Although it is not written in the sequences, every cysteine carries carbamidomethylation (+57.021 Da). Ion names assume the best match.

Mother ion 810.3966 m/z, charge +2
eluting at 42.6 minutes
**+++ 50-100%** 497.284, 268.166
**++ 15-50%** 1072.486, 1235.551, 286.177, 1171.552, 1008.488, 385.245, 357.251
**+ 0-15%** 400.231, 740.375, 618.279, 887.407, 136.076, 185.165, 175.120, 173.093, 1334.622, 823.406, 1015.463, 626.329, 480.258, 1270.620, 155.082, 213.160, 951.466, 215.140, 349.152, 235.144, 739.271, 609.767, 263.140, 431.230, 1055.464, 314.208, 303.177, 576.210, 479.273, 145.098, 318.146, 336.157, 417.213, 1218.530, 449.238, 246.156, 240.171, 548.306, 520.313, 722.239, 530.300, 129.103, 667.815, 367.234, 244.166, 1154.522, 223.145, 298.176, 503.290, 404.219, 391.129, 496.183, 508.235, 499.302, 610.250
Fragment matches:
y1 +R 175.120
y2 +A 246.156
y3 +G 303.177
y4 +P 400.231
y5 +P 497.284
y6 +E 626.329
y7 +N 740.375
y8 +M[+15.9949] 887.407
y9 +Q 1015.463
y9^2 508.235
y10 +G 1072.486
y11 +Y 1235.551
y11^2 618.279
y12 +V 1334.622
y12^2 667.815
b2 +AT 173.093
b3 +L 286.177
b4 +V 385.245
b5 +Y 548.306
y5-NH3 480.258
y8-CH4SO 823.406
y9-CH4SO 951.466
y10-CH4SO 1008.488
y10-NH3 1055.464
y11-CH4SO 1171.552
y11-NH3 1218.530
y11-NH3^2 609.767
y12-CH4SO 1270.620
b2-H2O 155.082
b3-H2O 268.166
b4-H2O 367.234
b5-H2O 530.300
a2 145.098
a4 357.251
a5 520.313
internal LV-CO 185.165
internal LV 213.160
internal TL 215.140
internal VY-CO 235.144
internal VY 263.140
internal TLV 314.208
internal YGQ 349.152
internal M[+15.9949]NE 391.129
internal YGQM[+15.9949] 496.183
immonium Y 136.076
Sequences that fit: {"ATLVYGQM[+15.9949]NEPPGAR": 0.99}
Modified residues: oxidation on M8 | Theoretical neutral mass: 1618.7773 Da | Mass error: +0.8 ppm | Explained intensity: 92% | Bonds covered: 13 of 14 | Protein's organism: Ectocarpus siliculosus | Observed mass: 1618.779 Da | Order not fixed by the main ion series: A1-T2

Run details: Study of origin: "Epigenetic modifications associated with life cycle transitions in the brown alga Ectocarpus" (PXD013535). Species: Ectocarpus siliculosus. Recorded for this sample: strain: Ec32; material: histones from isolated nuclei; extract: acid-extracted histones, SDS-PAGE gel band, protease digest. Enzyme: trypsin. The measurements used Q Exactive HF-X as the mass spectrometer and HCD for fragmentation.